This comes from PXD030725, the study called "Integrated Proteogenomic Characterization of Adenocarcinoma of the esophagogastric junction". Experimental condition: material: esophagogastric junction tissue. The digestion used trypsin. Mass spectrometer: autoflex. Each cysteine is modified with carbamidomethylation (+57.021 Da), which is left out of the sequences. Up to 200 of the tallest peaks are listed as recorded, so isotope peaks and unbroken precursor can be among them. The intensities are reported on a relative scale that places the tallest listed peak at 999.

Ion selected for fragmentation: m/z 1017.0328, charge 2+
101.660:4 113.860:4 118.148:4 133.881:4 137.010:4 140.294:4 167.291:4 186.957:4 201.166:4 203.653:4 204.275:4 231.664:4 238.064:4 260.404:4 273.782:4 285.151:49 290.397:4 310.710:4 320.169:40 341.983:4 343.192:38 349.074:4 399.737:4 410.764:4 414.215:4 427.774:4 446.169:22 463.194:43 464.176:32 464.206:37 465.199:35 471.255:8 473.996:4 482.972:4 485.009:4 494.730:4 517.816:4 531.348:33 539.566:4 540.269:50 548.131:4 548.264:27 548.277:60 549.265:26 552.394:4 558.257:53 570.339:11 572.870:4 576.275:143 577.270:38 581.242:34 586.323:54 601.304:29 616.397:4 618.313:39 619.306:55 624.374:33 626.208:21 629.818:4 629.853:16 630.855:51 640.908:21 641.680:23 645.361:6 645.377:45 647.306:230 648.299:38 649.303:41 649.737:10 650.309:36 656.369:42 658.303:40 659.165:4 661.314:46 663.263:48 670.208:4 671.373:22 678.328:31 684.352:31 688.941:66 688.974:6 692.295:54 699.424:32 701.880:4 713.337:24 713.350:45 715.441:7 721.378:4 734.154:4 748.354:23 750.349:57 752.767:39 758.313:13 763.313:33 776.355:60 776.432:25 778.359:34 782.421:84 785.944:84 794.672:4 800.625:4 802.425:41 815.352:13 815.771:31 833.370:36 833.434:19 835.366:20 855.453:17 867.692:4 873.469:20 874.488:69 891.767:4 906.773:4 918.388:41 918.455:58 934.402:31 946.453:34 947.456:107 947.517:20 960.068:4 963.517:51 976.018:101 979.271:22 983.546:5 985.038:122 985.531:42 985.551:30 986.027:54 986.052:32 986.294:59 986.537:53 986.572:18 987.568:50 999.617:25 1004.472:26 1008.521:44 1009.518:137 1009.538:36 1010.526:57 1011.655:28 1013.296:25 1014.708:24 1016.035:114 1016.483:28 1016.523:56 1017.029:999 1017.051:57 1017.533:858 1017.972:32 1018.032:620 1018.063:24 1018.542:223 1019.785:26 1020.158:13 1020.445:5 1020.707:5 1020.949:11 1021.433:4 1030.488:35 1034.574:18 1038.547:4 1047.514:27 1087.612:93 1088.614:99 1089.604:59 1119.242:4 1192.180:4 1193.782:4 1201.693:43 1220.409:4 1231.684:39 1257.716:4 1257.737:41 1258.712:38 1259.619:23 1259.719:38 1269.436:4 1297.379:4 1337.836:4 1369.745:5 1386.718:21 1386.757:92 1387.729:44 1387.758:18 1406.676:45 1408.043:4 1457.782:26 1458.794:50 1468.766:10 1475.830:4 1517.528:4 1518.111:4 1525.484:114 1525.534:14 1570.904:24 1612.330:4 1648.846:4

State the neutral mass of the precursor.
2032.051 Da, which is the difference m/z − 1.00728 multiplied by 2.

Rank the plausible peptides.
M[Oxidation]SDILAEGITIVEDINKR
How sure: 99%

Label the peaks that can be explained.
y(5) = 645.377, y(7) = 873.469, y(8) = 986.572, y(9) = 1087.612, y(11) = 1257.737, y(12) = 1386.757, y(13) = 1457.782, y(14) = 1570.904, y(14)++ = 785.944, b(4) = 463.194, b(5) = 576.275, b(6) = 647.306, b(7) = 776.355, b(8) = 833.370, b(9) = 946.453, b(10) = 1047.514, y(7)-H2O = 855.453, y(12)-NH3 = 1369.745, b(5)-H2O = 558.257, b(8)-H2O = 815.352, a(5) = 548.277, a(7) = 748.354, prec-CH4SO++ = 985.038, prec-NH3++ = 1008.521, internal-DINK = 471.255, prec-CH4SO++ iso1 = 985.531, prec-CH4SO++ iso2 = 986.027, prec-CH4SO++ iso3 = 986.537, y(9) iso1 = 1088.614, y(12) iso1 = 1387.758

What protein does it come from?
Syntaxin-binding protein 2 (STXBP2, Q15833), residues 47 to 64.

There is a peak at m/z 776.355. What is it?
You are looking at b(7) at m/z 776.355, which corresponds to the first 7 residues (MSDILAE), charge 1+.